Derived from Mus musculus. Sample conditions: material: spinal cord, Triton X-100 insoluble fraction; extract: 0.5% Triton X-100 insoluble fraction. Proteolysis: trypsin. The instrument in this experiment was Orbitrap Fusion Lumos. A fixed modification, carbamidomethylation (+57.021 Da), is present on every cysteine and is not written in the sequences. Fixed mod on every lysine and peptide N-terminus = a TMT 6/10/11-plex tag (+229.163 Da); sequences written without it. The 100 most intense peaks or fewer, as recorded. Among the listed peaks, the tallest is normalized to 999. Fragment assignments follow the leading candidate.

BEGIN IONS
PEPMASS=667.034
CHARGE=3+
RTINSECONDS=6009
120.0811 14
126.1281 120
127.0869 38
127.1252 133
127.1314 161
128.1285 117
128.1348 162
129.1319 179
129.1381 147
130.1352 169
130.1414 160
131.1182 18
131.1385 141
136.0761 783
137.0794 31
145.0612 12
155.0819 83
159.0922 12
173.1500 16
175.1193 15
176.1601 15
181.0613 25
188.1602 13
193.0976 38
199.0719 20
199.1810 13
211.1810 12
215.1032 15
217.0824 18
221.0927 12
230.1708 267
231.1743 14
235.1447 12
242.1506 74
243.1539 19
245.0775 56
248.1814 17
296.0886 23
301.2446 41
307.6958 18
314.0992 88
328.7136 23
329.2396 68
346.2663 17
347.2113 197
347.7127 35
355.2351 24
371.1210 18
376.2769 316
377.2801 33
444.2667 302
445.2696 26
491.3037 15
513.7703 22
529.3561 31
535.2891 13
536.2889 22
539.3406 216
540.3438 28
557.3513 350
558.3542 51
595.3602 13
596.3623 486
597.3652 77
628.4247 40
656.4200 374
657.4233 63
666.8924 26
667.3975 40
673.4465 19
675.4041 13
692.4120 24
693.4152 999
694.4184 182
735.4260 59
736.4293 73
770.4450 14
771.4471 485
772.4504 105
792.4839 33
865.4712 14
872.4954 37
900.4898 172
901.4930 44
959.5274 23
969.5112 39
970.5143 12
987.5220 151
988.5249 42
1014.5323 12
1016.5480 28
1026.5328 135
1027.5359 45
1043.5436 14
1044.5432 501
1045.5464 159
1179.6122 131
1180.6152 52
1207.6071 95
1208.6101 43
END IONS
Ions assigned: 376.2769 [y1 +K], 539.3406 [y2 +Y], 596.3623 [y3 +G], 693.4152 [y4 +P], 347.2113 [y4++], 792.4839 [y5 +V], 329.2396 [b1 +V], 444.2667 [b2 +D], 557.3513 [b3 +L], 656.4200 [b4 +V], 771.4471 [b5 +D], 900.4898 [b6 +E], 987.5220 [b7 +S], 1044.5432 [b8 +G], 1207.6071 [b9 +Y], 675.4041 [y4-H2O], 969.5112 [b7-H2O], 1026.5328 [b8-H2O], 301.2446 [a1], 529.3561 [a3], 628.4247 [a4], 872.4954 [a6], 959.5274 [a7], 1016.5480 [a8], 1179.6122 [a9], 127.0869 [int. PG-CO], 145.0612 [int. SG], 155.0819 [int. PG], 193.0976 [int. GY-CO], 199.0719 [int. ES-H2O], 215.1032 [int. VD], 217.0824 [int. ES], 221.0927 [int. GY], 245.0775 [int. DE], 136.0761 [Imm-Y], 230.1708 [cleaved tag], 126.1281 [reporter ion], 127.1252 [reporter ion], 127.1314 [reporter ion], 128.1285 [reporter ion], 128.1348 [reporter ion], 129.1319 [reporter ion], 129.1381 [reporter ion], 130.1352 [reporter ion], 130.1414 [reporter ion], 131.1385 [reporter ion], 137.0794 [Imm-Y iso1], 231.1743 [cleaved tag iso1], 347.7127 [y4++ iso1], 377.2801 [y1 iso1], 445.2696 [b2 iso1], 540.3438 [y2 iso1], 558.3542 [b3 iso1], 597.3652 [y3 iso1], 657.4233 [b4 iso1], 694.4184 [y4 iso1], 772.4504 [b5 iso1], 901.4930 [b6 iso1], 970.5143 [b7-H2O iso1], 988.5249 [b7 iso1], 1027.5359 [b8-H2O iso1], 1045.5464 [b8 iso1], 1180.6152 [a9 iso1], 1208.6101 [b9 iso1]
Peptide: VDLVDESGYVPGYK (confidence 99%)
Bond coverage: 13 of 13 | Source protein: Tubulin polymerization-promoting protein (Tppp, Q7TQD2) | Protein positions: 192-205 | Taxon: Mus musculus | Neutral mass: 1998.080 Da